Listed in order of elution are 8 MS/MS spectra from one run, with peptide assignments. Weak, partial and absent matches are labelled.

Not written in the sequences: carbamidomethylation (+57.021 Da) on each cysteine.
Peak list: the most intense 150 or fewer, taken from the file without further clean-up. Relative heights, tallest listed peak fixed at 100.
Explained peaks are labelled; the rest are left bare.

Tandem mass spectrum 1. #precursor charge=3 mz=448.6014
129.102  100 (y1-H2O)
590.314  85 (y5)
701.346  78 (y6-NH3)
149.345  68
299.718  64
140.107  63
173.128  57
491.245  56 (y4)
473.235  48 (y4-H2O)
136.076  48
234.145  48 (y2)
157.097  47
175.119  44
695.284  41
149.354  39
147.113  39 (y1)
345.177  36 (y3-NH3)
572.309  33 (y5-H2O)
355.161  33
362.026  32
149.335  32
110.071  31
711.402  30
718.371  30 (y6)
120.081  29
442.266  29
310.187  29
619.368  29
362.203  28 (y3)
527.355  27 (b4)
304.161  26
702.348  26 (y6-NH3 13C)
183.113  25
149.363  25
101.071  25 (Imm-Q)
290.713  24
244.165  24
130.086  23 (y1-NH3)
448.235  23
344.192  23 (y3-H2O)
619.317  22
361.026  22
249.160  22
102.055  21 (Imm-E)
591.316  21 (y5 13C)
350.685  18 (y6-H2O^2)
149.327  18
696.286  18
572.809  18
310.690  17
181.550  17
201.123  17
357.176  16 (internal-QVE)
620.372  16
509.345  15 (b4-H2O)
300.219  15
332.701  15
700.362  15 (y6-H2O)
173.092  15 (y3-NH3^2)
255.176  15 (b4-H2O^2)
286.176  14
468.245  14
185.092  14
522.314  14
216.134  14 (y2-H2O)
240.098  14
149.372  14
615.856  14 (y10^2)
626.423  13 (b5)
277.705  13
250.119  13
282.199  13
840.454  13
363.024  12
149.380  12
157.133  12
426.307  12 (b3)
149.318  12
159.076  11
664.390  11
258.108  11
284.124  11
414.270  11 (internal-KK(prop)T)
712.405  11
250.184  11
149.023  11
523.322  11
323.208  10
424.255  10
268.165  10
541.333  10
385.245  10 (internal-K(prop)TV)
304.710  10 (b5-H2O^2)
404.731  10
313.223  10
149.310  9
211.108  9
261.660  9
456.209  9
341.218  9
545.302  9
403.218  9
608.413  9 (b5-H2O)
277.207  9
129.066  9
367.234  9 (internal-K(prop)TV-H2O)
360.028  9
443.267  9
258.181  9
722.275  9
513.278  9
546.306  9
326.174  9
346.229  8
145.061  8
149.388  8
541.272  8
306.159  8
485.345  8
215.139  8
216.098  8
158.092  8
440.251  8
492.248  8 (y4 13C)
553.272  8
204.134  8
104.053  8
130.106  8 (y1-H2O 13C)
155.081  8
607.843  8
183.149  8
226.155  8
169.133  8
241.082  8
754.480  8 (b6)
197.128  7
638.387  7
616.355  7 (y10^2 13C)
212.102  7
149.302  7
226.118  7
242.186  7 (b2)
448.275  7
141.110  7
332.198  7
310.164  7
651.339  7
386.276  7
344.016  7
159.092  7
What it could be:
1) IKK(prop)TVQVEQSK - 0.55
2) IK(prop)KTVQVEQSK - 0.35
Localization is not certain.

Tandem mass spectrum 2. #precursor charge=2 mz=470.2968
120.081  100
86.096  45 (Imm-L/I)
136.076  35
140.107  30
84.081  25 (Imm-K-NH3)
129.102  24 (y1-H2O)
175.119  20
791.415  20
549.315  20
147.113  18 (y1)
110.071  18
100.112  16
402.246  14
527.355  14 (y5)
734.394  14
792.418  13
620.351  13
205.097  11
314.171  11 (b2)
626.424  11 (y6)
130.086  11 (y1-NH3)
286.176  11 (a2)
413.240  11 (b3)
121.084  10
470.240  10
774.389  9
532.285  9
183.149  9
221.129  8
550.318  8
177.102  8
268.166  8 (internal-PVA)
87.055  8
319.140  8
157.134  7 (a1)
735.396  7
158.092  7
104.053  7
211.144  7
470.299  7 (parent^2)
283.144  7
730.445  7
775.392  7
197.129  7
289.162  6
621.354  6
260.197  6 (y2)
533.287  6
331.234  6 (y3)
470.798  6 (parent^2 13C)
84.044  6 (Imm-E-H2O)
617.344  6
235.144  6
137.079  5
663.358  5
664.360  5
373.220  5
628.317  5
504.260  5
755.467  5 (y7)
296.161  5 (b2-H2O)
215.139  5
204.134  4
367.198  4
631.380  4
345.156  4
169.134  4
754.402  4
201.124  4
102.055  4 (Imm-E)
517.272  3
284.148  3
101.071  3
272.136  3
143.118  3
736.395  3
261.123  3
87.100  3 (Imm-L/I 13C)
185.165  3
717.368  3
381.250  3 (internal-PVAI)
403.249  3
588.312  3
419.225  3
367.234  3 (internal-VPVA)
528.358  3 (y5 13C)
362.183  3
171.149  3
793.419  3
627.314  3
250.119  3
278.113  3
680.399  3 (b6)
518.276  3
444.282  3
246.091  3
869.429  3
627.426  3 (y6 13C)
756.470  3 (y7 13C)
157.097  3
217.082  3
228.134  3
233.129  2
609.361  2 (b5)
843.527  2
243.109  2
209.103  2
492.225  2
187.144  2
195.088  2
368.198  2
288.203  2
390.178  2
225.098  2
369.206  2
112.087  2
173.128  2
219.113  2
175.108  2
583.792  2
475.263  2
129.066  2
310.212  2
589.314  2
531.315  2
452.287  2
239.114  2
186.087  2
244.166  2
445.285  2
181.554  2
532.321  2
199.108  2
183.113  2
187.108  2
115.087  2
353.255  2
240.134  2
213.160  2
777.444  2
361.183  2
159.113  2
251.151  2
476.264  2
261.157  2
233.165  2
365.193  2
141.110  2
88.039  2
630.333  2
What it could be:
1) K(prop)EVPVAIK - 0.90

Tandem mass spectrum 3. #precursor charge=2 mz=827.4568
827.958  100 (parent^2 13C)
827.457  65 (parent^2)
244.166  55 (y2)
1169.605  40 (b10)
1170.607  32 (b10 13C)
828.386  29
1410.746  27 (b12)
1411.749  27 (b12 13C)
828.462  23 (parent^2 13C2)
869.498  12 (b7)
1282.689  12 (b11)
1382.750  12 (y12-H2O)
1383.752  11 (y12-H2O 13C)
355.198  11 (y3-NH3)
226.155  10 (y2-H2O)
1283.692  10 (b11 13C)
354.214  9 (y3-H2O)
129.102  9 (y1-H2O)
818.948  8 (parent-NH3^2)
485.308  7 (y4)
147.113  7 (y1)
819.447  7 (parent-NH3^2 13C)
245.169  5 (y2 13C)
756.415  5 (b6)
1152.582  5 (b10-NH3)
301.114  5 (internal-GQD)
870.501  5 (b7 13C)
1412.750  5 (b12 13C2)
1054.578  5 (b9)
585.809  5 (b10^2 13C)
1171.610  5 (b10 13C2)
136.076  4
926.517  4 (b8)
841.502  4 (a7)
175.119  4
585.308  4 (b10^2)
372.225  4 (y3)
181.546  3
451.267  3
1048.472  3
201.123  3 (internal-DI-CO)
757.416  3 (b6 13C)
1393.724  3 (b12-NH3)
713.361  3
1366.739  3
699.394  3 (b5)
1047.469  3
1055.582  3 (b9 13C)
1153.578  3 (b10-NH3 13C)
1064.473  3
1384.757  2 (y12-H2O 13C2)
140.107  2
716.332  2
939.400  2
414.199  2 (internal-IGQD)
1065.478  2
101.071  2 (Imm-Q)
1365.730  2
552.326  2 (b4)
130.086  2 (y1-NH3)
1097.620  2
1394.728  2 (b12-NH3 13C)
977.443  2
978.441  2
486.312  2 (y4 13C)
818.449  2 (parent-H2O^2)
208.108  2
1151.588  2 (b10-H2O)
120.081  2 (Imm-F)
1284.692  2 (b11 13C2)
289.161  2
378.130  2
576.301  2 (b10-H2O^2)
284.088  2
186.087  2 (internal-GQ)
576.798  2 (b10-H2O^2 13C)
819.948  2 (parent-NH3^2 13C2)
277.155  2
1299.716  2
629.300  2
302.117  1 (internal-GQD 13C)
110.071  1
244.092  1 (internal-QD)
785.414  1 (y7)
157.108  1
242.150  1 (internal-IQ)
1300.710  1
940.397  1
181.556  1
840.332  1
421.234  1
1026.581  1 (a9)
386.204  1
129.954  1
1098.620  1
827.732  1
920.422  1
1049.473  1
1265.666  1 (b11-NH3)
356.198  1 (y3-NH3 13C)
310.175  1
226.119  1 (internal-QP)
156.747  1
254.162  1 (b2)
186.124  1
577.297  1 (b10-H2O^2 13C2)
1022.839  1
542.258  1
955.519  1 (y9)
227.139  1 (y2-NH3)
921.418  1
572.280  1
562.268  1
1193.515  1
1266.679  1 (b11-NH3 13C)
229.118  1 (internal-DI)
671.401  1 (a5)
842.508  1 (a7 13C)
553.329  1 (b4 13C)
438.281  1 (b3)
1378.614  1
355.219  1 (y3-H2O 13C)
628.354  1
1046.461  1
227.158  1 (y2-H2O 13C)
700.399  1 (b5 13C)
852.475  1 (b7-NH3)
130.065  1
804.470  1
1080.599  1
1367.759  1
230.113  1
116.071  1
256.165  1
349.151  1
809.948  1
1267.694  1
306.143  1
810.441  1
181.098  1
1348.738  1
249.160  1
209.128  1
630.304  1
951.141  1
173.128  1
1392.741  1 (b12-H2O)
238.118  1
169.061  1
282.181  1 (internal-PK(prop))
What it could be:
1) RPK(prop)NFGIGQDIQPK - 0.90

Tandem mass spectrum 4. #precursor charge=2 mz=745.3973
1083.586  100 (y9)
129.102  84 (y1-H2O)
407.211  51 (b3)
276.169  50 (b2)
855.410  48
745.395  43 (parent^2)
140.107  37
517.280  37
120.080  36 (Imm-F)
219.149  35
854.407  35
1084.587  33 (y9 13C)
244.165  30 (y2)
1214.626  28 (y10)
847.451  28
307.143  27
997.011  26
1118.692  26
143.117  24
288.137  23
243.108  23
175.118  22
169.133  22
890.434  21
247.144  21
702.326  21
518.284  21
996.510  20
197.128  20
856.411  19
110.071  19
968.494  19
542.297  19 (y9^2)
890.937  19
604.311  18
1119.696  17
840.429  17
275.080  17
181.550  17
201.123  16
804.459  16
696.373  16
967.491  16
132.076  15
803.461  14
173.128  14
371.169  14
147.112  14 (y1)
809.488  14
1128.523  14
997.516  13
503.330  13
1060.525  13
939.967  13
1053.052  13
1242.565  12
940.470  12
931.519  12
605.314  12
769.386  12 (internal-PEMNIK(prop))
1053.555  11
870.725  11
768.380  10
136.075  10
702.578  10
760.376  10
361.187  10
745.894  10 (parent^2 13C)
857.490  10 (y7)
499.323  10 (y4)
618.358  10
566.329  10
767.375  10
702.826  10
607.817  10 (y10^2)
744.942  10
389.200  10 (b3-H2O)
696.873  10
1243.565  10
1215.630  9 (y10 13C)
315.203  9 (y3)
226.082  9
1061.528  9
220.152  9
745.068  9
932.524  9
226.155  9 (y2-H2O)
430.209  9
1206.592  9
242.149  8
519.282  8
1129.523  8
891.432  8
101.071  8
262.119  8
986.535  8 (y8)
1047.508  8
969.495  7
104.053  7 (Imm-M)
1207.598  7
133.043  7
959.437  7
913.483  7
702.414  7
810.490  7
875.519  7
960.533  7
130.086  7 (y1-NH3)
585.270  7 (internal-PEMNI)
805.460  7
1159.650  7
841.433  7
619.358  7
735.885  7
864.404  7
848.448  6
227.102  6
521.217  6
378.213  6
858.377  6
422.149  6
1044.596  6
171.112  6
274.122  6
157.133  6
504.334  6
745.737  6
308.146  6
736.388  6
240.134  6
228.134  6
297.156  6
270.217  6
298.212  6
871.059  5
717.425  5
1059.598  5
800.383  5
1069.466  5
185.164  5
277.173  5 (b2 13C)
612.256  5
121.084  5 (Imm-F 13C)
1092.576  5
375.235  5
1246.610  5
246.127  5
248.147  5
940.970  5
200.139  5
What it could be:
1) FKMPEMNIK(prop)APK - 0.90

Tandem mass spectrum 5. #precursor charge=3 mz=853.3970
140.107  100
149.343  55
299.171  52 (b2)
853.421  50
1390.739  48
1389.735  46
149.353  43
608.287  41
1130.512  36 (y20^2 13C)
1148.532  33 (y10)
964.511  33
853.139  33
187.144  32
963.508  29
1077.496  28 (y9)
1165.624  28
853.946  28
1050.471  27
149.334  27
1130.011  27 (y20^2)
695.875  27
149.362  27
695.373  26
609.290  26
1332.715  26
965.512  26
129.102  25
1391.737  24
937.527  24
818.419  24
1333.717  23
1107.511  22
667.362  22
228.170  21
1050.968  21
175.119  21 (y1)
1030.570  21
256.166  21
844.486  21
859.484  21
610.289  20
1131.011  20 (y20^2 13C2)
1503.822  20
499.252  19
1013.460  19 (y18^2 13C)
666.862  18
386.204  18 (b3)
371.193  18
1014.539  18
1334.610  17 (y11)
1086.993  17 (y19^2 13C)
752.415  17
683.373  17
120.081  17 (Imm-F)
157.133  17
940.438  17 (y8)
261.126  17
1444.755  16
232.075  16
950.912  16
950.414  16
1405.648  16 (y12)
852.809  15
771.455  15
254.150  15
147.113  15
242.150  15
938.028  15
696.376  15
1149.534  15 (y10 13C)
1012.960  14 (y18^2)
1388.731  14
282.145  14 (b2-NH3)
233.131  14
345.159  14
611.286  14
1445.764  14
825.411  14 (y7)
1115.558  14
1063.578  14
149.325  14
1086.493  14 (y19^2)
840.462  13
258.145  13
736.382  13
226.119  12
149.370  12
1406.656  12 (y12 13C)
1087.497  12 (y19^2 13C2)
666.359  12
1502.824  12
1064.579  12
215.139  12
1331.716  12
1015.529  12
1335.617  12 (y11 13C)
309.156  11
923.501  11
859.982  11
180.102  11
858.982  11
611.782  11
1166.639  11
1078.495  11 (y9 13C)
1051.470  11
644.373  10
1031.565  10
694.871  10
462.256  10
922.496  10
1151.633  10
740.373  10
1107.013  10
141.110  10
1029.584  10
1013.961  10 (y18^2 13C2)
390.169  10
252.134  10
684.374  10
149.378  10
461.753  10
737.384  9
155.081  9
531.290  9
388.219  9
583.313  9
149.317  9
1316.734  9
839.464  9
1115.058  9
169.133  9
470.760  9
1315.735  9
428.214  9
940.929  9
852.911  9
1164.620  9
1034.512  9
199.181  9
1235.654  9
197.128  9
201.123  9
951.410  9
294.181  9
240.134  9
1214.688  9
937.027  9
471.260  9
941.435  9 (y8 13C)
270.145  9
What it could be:
1) NK(prop)SFGSAQEFAWAHDSSEYAIR at M+1 - 0.40
2) another sequence or form - 0.60

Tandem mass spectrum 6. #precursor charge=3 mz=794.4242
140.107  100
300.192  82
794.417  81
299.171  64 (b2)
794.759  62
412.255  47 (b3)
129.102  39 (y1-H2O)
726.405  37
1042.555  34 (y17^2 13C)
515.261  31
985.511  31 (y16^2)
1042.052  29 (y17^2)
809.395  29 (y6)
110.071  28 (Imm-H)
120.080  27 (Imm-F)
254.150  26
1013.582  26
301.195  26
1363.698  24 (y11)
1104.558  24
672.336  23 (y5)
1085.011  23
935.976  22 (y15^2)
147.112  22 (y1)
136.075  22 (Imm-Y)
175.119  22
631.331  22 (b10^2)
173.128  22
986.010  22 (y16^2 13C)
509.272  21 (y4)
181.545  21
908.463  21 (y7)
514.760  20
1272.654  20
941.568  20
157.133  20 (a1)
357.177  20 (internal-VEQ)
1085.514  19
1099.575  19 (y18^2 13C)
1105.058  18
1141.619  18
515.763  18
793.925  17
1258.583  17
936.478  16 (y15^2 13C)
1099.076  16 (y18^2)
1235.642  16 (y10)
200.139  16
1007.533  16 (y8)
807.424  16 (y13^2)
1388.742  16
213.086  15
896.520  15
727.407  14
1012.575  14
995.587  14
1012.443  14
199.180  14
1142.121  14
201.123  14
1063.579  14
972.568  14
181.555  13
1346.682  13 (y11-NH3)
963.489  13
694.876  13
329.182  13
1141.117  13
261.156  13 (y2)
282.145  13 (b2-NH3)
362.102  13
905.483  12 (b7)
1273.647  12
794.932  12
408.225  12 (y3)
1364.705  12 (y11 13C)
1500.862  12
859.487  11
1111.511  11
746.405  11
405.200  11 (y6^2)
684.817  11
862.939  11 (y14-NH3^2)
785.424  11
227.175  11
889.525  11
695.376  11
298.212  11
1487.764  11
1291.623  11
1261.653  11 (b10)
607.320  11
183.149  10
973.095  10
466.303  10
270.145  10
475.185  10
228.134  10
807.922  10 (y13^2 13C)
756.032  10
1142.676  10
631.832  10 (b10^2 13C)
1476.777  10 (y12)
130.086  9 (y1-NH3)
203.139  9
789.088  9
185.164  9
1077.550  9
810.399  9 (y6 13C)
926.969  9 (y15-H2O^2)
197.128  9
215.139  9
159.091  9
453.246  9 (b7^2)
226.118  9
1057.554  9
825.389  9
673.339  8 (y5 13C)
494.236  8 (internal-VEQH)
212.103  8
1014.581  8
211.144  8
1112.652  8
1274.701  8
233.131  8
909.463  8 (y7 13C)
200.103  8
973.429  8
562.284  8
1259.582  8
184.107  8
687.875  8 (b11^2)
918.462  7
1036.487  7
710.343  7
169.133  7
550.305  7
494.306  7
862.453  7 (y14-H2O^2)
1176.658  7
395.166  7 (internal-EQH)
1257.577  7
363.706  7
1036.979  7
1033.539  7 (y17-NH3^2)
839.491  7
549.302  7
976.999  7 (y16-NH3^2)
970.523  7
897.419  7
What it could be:
1) K(prop)NLVEQHIQDIVVHYTFNK - 0.90

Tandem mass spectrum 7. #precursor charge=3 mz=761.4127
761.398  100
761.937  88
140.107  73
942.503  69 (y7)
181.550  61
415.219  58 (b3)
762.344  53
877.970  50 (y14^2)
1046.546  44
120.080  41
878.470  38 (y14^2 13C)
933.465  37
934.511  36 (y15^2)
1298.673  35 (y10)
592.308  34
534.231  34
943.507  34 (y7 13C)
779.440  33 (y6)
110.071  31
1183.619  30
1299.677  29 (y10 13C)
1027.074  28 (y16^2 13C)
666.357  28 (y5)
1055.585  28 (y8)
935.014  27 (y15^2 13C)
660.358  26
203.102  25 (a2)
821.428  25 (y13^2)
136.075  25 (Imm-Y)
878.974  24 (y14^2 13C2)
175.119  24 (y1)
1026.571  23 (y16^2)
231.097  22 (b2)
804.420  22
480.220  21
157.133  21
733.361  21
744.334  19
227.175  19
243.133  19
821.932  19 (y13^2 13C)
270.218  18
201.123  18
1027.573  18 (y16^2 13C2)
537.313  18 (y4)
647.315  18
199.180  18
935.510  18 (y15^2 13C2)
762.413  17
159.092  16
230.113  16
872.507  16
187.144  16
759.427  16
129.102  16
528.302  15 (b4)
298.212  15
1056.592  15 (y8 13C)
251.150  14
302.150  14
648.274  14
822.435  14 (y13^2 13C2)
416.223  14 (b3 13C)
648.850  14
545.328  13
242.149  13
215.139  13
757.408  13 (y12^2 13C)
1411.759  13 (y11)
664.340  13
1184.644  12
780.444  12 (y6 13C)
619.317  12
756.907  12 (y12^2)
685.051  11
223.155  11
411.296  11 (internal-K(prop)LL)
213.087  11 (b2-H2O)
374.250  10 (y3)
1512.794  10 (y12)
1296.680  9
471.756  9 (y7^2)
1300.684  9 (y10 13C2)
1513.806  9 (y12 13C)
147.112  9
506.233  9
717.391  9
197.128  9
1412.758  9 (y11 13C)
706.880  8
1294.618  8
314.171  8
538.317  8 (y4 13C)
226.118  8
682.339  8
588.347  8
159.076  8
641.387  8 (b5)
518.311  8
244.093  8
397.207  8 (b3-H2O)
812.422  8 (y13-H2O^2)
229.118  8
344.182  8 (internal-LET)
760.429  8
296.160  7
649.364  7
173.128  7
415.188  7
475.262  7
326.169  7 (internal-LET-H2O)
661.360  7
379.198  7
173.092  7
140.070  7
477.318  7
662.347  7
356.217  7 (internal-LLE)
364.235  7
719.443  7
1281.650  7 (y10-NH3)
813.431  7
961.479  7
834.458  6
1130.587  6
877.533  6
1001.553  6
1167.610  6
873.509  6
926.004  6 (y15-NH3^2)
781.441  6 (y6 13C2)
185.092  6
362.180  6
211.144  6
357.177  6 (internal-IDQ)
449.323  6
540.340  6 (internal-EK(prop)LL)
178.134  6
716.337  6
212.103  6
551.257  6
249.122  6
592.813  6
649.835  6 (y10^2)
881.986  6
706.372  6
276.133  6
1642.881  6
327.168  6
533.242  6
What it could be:
1) TEK(prop)LLETIDQLYLEYAKR - 0.90

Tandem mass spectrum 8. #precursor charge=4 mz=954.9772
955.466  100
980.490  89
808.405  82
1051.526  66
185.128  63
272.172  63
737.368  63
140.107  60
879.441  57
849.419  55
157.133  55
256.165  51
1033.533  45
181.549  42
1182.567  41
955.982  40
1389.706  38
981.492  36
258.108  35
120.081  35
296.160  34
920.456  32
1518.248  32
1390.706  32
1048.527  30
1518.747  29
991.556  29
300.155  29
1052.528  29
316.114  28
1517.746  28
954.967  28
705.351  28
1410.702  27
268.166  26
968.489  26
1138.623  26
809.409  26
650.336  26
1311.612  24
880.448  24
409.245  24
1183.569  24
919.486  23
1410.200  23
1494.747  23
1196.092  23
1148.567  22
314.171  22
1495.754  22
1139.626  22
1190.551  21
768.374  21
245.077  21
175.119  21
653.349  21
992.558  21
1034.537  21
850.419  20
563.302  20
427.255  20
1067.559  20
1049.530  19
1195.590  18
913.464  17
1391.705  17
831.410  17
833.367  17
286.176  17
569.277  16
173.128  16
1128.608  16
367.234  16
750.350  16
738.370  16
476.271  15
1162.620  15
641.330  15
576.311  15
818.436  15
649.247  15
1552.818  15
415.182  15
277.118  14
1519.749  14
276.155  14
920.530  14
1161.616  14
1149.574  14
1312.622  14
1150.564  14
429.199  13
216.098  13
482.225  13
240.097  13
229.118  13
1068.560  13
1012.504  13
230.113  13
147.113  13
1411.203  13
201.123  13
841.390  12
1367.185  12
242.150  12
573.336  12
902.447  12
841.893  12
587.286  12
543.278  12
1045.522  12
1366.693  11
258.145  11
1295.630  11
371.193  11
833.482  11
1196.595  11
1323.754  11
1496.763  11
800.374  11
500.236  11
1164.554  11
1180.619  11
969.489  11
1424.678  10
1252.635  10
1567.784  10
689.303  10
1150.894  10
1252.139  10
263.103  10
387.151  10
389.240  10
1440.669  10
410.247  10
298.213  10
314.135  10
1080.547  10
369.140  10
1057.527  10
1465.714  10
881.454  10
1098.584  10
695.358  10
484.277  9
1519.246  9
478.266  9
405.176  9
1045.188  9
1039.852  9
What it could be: no confident match

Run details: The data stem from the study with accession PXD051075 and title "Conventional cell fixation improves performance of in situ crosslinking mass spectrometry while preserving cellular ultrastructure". Organisms in this study: Escherichia coli and Homo sapiens. Recorded for this sample: strain: A549; material: cells; treatment: 4% formaldehyde fixation; dose: 1 mM labeling reagent; time: 30 min labeling; medium: Ham's F-12K with 10% FBS. The digestion used trypsin. Fragmentation by HCD; spectra measured on Orbitrap Eclipse.